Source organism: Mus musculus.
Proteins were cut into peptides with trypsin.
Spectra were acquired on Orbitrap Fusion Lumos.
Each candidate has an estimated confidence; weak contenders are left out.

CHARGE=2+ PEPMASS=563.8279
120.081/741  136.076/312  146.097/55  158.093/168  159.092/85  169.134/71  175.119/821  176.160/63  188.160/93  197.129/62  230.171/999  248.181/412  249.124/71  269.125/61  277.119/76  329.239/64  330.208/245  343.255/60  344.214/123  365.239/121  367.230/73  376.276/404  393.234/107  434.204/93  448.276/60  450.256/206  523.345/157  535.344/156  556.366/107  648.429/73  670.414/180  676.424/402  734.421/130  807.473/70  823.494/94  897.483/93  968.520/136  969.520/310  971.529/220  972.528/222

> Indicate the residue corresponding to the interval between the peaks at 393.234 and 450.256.
Subtraction gives 57.022, which matches the residue mass of glycine (G) (57.021).

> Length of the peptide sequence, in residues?
A total of 7 residues.

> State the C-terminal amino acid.
It is arginine (R).

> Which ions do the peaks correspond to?
y1 +R	175.119
y6	734.421
b1 +(tmt)-Y	393.234
b2 +G	450.256
b4 +LL	676.424
b5 +F	823.494
y1-NH3	158.093
y3-NH3	434.204
a1	365.239
a3	535.344
a4	648.429
int(FE-CO)	249.124
int(FE)	277.119
F immonium	120.081
Y immonium	136.076
tag ion	230.171

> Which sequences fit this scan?
(tmt)-YGLLFER (0.95)

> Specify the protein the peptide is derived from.
Anaphase-promoting complex subunit 1 (Anapc1, P53995), residues 185 to 191.